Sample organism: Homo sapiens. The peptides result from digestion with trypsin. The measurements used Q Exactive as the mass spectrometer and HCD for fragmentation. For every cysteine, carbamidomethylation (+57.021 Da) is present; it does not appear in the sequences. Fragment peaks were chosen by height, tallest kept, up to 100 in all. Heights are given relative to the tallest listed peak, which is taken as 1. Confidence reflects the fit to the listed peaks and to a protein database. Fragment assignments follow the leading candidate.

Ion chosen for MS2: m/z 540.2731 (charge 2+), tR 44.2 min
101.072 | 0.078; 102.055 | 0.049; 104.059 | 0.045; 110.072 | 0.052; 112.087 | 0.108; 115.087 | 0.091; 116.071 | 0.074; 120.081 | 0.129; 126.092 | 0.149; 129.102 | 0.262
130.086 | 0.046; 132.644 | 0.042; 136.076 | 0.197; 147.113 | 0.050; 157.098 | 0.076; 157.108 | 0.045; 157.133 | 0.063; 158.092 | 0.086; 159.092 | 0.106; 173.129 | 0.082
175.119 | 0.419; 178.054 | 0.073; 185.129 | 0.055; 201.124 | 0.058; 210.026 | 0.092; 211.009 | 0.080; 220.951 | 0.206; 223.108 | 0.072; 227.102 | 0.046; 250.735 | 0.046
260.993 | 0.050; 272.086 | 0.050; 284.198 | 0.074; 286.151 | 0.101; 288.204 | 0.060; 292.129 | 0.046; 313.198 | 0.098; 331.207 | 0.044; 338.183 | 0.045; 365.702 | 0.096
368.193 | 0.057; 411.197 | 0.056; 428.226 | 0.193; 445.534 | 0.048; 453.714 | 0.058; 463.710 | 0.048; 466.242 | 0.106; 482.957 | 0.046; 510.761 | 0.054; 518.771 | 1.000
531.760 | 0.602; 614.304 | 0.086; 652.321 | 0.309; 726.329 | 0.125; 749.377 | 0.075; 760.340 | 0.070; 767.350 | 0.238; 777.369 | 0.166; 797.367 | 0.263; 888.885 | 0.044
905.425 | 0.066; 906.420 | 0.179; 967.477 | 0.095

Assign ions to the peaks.
101.072 imm. Q
112.087 imm. R-NH3
129.102 a(1)+
136.076 imm. Y
157.098 b(1)+
157.108 y(1)-H2O+
158.092 y(1)-NH3+
159.092 imm. W
175.119 y(1)+
286.151 y(2)-NH3+
292.129 int. YQ
313.198 b(2)+
411.197 b(3)-NH3+
428.226 b(3)+
453.714 y(6)-NH3++
466.242 y(3)+
531.760 prec-NH3++
614.304 b(4)+
652.321 y(4)+
749.377 a(5)+
760.340 b(5)-NH3+
767.350 y(5)+
777.369 b(5)+
905.425 b(6)+
906.420 y(6)-NH3+

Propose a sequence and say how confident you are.
(carb)-IRDWYQR
Reliability: fairly high

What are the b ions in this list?
b1, b2, b3, b4, b5 and b6.

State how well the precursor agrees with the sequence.
The calculated value is m/z 540.2727, and the resulting error is +0.8 ppm.

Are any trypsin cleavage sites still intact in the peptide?
Cleavage was missed after R2, for a total of 1.